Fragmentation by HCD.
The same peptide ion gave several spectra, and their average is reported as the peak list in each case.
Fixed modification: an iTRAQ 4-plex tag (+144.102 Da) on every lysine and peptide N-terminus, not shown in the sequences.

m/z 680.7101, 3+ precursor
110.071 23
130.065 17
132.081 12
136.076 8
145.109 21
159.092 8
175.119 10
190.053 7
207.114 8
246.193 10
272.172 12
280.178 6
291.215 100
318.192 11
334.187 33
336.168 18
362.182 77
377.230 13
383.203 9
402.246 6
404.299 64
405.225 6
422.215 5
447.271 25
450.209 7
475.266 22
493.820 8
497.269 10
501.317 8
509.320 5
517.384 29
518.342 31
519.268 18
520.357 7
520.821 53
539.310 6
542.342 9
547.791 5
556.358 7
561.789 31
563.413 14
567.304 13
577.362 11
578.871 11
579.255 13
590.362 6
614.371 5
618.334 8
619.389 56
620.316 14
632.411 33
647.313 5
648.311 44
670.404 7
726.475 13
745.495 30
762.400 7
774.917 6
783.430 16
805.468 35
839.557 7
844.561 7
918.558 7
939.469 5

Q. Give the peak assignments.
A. y1 +K at 291.22, y2 +I at 404.30, y3 +N at 518.34, y5 +WT at 805.47, y6 +I at 918.56, b7 2+ at 497.27, b8 2+ +E at 561.79, b9 2+ +I at 618.33, y3-NH3 at 501.32, imm H at 110.07, imm Y at 136.08, imm W at 159.09, cleaved tag at 145.11

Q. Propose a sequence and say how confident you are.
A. Q[-17.0265]LHLPYNEIWTNIK
Estimated probability: 99%

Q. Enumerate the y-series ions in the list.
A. y1, y2, y3, y5 and y6.

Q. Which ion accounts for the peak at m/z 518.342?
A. m/z 518.342 = y3; the last 3 residues (NIK), charge 1+.

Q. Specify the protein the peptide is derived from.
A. Chloroquine resistance transporter (CRT, Q8IBZ9), residues 271 to 284.

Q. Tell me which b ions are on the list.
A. b7, b8 and b9.